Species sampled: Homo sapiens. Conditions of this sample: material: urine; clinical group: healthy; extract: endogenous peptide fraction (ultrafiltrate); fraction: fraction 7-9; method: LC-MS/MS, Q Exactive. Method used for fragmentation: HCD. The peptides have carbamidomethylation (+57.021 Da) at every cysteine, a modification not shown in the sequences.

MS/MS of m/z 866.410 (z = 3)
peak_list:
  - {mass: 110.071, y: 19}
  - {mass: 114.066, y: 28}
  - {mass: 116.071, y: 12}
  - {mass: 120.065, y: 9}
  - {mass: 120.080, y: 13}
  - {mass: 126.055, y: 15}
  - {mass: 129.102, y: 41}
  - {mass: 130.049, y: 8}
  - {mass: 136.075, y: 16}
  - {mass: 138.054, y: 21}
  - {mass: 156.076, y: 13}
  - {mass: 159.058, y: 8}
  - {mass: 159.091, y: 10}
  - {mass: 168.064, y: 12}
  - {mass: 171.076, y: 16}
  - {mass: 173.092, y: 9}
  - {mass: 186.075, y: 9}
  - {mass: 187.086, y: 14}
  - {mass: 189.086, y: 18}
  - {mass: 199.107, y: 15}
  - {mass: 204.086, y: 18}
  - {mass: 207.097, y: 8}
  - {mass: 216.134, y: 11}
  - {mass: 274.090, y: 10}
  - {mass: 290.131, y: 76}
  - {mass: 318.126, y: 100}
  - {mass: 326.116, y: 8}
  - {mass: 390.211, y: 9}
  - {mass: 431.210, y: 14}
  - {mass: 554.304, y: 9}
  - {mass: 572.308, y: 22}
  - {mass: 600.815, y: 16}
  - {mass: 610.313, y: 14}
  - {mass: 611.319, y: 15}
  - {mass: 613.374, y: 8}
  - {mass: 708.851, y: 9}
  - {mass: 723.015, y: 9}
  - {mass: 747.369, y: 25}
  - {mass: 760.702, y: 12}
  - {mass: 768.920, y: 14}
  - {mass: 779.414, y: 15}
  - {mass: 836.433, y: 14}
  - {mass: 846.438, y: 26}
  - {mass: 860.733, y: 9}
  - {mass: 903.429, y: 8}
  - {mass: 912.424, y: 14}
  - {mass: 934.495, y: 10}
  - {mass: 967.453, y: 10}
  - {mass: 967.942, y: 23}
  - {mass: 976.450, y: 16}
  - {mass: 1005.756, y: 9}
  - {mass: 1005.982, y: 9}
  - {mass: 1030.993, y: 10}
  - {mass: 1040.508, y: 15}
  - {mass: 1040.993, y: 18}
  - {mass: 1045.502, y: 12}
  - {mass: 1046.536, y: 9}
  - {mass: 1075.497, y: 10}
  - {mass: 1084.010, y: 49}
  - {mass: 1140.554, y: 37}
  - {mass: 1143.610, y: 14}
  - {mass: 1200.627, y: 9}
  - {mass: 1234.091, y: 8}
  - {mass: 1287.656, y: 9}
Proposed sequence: MWISKQEYDESGPSIVHRKCF, strong, 90%
Mods: only the fixed ones
Share of listed intensity explained: 58%
Cleavages seen: 14 of 20
Order not fixed by the main ion series: M1-W2, Y8-D9, P13-I15, R18-K19, C20-F21
Fragment matches: 110.071 is immonium H, 120.080 is immonium F, 136.075 is immonium Y, 159.091 is immonium W, 216.134 is internal SK, 290.131 is a2, 318.126 is b2, 326.116 is y2, 431.210 is b3, 572.308 is y9++, 600.815 is y10++, 610.313 is y4, 708.851 is y12++, 723.015 is y18+++, 747.369 is y5, 760.702 is y19+++, 846.438 is y6, 860.733 is prec-NH3+++, 903.429 is b7, 912.424 is y15++, 967.453 is y16-H2O++, 967.942 is y16-NH3++, 976.450 is y16++, 1040.508 is y17++, 1075.497 is y18-NH3++, 1084.010 is y18++, 1140.554 is y19++, 1143.610 is y9, 1200.627 is y10, 1287.656 is y11